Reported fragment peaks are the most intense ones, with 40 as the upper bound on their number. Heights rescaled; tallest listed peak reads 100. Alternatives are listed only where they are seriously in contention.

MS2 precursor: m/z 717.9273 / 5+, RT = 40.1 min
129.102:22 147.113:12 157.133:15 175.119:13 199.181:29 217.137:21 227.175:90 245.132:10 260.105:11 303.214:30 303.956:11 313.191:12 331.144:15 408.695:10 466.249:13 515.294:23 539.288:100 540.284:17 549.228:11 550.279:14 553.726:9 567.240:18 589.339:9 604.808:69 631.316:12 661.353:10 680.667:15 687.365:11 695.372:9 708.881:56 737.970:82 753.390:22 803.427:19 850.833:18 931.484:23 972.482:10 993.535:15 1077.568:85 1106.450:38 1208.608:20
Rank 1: MLPHAPGVQMQAIPEDAVHEDSGDEDGEDPDKR, probable, 90%
Elemental formula: C148H229N43O57S2; Precursor mass error: +6.1 ppm; Explained intensity: 33%; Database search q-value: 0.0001; Protein match: Histone deacetylase 2 (HDAC2, Q92769); Location: 373-405; Protein's organism: Homo sapiens; Precursor neutral mass: 3584.600 Da
Peak labels: 175.119 (y1) | 217.137 (a2) | 245.132 (b2) | 303.214 (y2) | 331.144 (int. MQA) | 408.695 (y7^2) | 466.249 (b9^2) | 515.294 (y4) | 550.279 (b5) | 631.316 (b12^2) | 737.970 (y20^3) | 803.427 (b8) | 850.833 (y15^2) | 931.484 (b9) | 1106.450 (y20^2)

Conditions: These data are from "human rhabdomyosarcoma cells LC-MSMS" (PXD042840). The specimen is from Homo sapiens. Conditions of this sample: strain: RD cell line; EV-A71 strain H; material: cells; medium: DMEM with 2% FBS; treatment: EV-A71 infection + vehicle (PBS); dose: MOI 0.01; time: 24 h. The protein sample was treated with trypsin for digestion. How were the spectra acquired? On Q Exactive HF, using HCD.